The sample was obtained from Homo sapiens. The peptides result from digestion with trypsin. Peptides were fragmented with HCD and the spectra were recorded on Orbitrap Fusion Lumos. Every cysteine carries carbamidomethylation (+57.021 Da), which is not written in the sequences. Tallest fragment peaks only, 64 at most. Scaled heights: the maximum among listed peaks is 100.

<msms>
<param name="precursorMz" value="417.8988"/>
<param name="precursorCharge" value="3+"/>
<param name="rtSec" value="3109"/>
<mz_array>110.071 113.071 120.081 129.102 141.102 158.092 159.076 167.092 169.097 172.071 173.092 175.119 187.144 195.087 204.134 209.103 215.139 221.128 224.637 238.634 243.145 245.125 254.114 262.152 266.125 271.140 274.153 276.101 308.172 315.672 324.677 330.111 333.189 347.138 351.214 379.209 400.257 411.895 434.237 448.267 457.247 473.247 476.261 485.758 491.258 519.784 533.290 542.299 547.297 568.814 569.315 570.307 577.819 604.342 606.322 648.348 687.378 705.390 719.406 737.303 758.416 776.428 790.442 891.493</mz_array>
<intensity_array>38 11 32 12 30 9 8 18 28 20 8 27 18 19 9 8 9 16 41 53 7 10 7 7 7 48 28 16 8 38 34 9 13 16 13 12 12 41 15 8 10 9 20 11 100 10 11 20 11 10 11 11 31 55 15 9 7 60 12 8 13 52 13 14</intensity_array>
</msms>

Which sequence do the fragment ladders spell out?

The neutral mass of the precursor (m/z 417.8988, 3+) is 1250.675 Da.

y ions read from the C-terminal end; the starting point is water plus a proton (19.018):
y1 175.119: +156.101 = R
y2 262.152: +87.033 = S
y3 333.189: +71.037 = A
y4 434.237: +101.048 = T
y5 491.258: +57.021 = G
y6 604.342: +113.084 = L/I
y7 705.390: +101.048 = T
y8 776.428: +71.038 = A
From: last y ion; to: whole peptide (MH+); difference: 475.25 = residues left unassigned

With a proton (1.007) as the starting point, the b ladder from the N-terminus reads:
b2 169.097: +168.090 = perhaps A + P (order unknown)
b(n) 476.261: +307.164 = residues left unassigned
b(n) 547.297: +71.036 = A
b(n) 648.348: +101.051 = T

The steps fix {168.090}{307.164}ATLGTASR, where a mass stands for residues that they leave open. Any L could be I.

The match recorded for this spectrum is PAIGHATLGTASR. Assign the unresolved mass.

Gap 168.090 -> PA (168.090)
Gap 307.164 -> IGH (307.164)
Peptide mass: 1250.673 Da (calculated).

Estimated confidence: high
What each peak is: 110.07 (H immonium); 141.10 (a2); 158.09 (y1-NH3); 159.08 (internal-GT); 167.09 (internal-GH-CO); 169.10 (b2); 173.09 (internal-AT); 175.12 (y1); 187.14 (internal-TL-CO); 195.09 (internal-GH); 209.10 (internal-HA); 215.14 (internal-TL); 238.63 (b5++); 245.13 (y2-NH3); 262.15 (y2); 266.13 (internal-GHA); 274.15 (b6++); 308.17 (internal-IGH); 315.67 (b7-H2O++); 324.68 (b7++); 333.19 (y3); 379.21 (internal-AIGH); 411.90 (precursor-H2O+++); 434.24 (y4); 448.27 (a5); 457.25 (y9++); 473.25 (y5-H2O); 476.26 (b5); 485.76 (y10++); 491.26 (y5); 533.29 (y11-H2O++); 542.30 (y11++); 547.30 (b6); 568.81 (y12-H2O++); 569.32 (y12-H2O++ iso1); 577.82 (y12++); 604.34 (y6); 648.35 (b7); 687.38 (y7-H2O); 705.39 (y7); 758.42 (y8-H2O); 776.43 (y8)